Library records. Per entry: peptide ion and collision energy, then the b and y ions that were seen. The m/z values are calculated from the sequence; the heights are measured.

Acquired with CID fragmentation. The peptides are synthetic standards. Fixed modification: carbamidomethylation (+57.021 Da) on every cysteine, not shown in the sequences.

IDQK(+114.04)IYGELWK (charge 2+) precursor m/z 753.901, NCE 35
229.118 -> 100 b2
333.192 -> 1700 y2
356.703 -> 500 b5 2+
357.177 -> 600 b3
446.276 -> 1700 y3
466.745 -> 800 b7 2+
575.319 -> 1200 y4
575.816 -> 800 y8 2+
599.315 -> 4299 b4
632.340 -> 8501 y5
639.846 -> 4099 y9 2+
680.848 -> 300 b10 2+
697.359 -> 5000 y10 2+
712.399 -> 4800 b5
795.404 -> 10000 y6
875.462 -> 3201 b6
908.488 -> 6802 y7
932.484 -> 700 b7
1061.526 -> 1300 b8
1150.625 -> 1899 y8
1174.610 -> 1700 b9
1278.684 -> 200 y9
1360.690 -> 2000 b10

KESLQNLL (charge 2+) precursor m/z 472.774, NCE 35
229.634 -> 100 b4 2+
245.186 -> 700 y2
258.145 -> 200 b2
345.177 -> 300 b3
350.685 -> 1000 b6 2+
359.229 -> 1300 y3
407.227 -> 10000 b7 2+
458.261 -> 1600 b4
487.287 -> 700 y4
586.320 -> 2300 b5
600.372 -> 300 y5
687.404 -> 300 y6
700.362 -> 3000 b6
813.446 -> 6602 b7

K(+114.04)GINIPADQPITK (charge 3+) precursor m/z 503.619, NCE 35
320.692 -> 400 b5 2+
351.195 -> 100 y6 2+
361.245 -> 500 y3
369.219 -> 500 b6 2+
404.737 -> 500 b7 2+
435.240 -> 10000 y8 2+
458.297 -> 500 y4
462.251 -> 400 b8 2+
491.782 -> 400 y9 2+
526.280 -> 300 b9 2+
527.294 -> 1100 b4
586.356 -> 300 y5
631.349 -> 300 b11 2+
633.856 -> 200 y12 2+
640.378 -> 5298 b5
681.872 -> 200 b12 2+
701.383 -> 600 y6
772.420 -> 700 y7
869.473 -> 1300 y8

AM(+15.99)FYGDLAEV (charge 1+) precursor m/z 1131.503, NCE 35
529.212 -> 300 b4
586.233 -> 200 b5
603.298 -> 500 y6
701.260 -> 900 b6
766.362 -> 1000 y7
814.344 -> 3201 b7
885.381 -> 6699 b8
913.430 -> 1400 y8
1014.424 -> 10000 b9
1060.466 -> 100 y9

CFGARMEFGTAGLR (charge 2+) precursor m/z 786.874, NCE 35
288.203 -> 714 y2
308.106 -> 714 b2
345.224 -> 476 y3
365.128 -> 1666 b3
416.262 -> 714 y4
425.725 -> 238 y8 2+
436.165 -> 476 b4
491.245 -> 238 y9 2+
500.212 -> 476 b8 2+
517.309 -> 714 y5
528.723 -> 952 b9 2+
569.295 -> 714 y10 2+
574.331 -> 2620 y6
579.247 -> 476 b10 2+
592.266 -> 2142 b5
604.814 -> 714 y11 2+
614.766 -> 238 b11 2+
633.325 -> 1190 y12 2+
643.276 -> 714 b12 2+
699.818 -> 476 b13 2+
706.859 -> 1190 y13 2+
721.399 -> 10000 y7
723.307 -> 2380 b6
850.442 -> 3096 y8
852.349 -> 7144 b7
981.482 -> 6431 y9
999.418 -> 1666 b8
1056.439 -> 1190 b9
1157.487 -> 1190 b10
1228.524 -> 2142 b11
1285.545 -> 2380 b12
1398.629 -> 3572 b13

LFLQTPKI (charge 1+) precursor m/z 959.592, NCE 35
357.250 -> 9600 y3
374.244 -> 1600 b3
458.297 -> 6201 y4
502.302 -> 1801 b4
586.356 -> 6899 y5
603.350 -> 10000 b5
699.440 -> 5898 y6
700.403 -> 700 b6
828.498 -> 8701 b7
846.508 -> 7598 y7

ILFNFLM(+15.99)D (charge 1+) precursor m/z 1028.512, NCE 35
374.244 -> 600 b3
394.164 -> 900 y3
488.287 -> 1801 b4
541.233 -> 1801 y4
635.355 -> 6201 b5
655.276 -> 3000 y5
748.439 -> 6602 b6
802.344 -> 6001 y6
895.475 -> 10000 b7
915.428 -> 400 y7

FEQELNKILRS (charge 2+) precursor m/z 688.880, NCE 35
262.151 -> 1035 y2
277.118 -> 1379 b2
365.732 -> 230 y6 2+
375.235 -> 3103 y3
405.177 -> 1379 b3
422.274 -> 230 y7 2+
445.224 -> 230 b7 2+
486.795 -> 1149 y8 2+
488.319 -> 4597 y4
501.766 -> 230 b8 2+
534.219 -> 2644 b4
550.825 -> 5518 y9 2+
558.308 -> 804 b9 2+
615.346 -> 2759 y10 2+
616.414 -> 2988 y5
636.359 -> 10000 b10 2+
647.304 -> 1494 b5
730.457 -> 5864 y6
761.346 -> 345 b6
843.541 -> 4138 y7
889.441 -> 460 b7
972.584 -> 3909 y8
1002.525 -> 1494 b8
1100.642 -> 1609 y9
1115.609 -> 1035 b9

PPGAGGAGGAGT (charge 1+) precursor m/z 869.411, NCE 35
323.171 -> 400 b4
362.167 -> 200 y5
380.193 -> 2700 b5
433.204 -> 300 y6
437.214 -> 1500 b6
490.226 -> 4099 y7
508.251 -> 3301 b7
547.247 -> 5298 y8
565.273 -> 2300 b8
618.284 -> 900 y9
622.294 -> 1600 b9
675.306 -> 8999 y10
693.331 -> 10000 b10
750.353 -> 3601 b11
772.358 -> 4500 y11

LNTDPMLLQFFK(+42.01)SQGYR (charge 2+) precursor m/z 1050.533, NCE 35
338.182 -> 100 y2
395.204 -> 1500 y3
444.209 -> 700 b4
523.262 -> 1200 y4
541.262 -> 100 b5
610.294 -> 6401 y5
672.302 -> 900 b6
780.400 -> 3999 y6
785.386 -> 3101 b7
828.932 -> 9702 y13 2+
853.435 -> 300 b14 2+
886.445 -> 700 y14 2+
898.470 -> 4399 b8
927.468 -> 6299 y7
936.969 -> 1500 y15 2+
963.477 -> 200 b16 2+
993.991 -> 600 y16 2+
1026.529 -> 2900 b9
1074.537 -> 7798 y8
1173.597 -> 2300 b10
1202.595 -> 10000 y9
1315.679 -> 7402 y10
1320.666 -> 1300 b11
1428.763 -> 3000 y11
1490.771 -> 3000 b12
1559.804 -> 800 y12
1577.803 -> 600 b13
1656.857 -> 4500 y13
1705.862 -> 900 b14
1762.883 -> 400 b15
1771.884 -> 400 y14
1872.931 -> 100 y15
1925.947 -> 400 b16

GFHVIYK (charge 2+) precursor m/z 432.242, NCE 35
147.113 -> 700 y1
205.097 -> 500 b2
277.658 -> 100 b5 2+
310.176 -> 1300 y2
330.197 -> 10000 y5 2+
342.156 -> 2400 b3
359.190 -> 100 b6 2+
403.732 -> 2500 y6 2+
423.260 -> 5498 y3
441.224 -> 1000 b4
522.329 -> 2700 y4
554.309 -> 1500 b5
659.388 -> 3000 y5
717.372 -> 1899 b6

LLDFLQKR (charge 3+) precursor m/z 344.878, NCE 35
227.175 -> 900 b2
403.730 -> 10000 y6 2+
431.272 -> 200 y3
460.272 -> 6099 y7 2+

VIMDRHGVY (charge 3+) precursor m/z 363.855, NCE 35
182.081 -> 500 y1
213.160 -> 700 b2
316.169 -> 300 y5 2+
405.208 -> 400 b7 2+
439.203 -> 10000 y7 2+
454.742 -> 900 b8 2+
495.745 -> 2400 y8 2+

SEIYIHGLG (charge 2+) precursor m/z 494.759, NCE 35
189.123 -> 2000 y2
217.082 -> 5898 b2
246.145 -> 100 y3
330.166 -> 2800 b3
372.190 -> 200 b6 2+
383.204 -> 1899 y4
386.721 -> 1899 y7 2+
400.701 -> 300 b7 2+
451.243 -> 100 y8 2+
457.243 -> 4800 b8 2+
606.313 -> 500 b5
659.351 -> 7300 y6
743.372 -> 600 b6
772.435 -> 10000 y7
800.394 -> 800 b7
913.478 -> 200 b8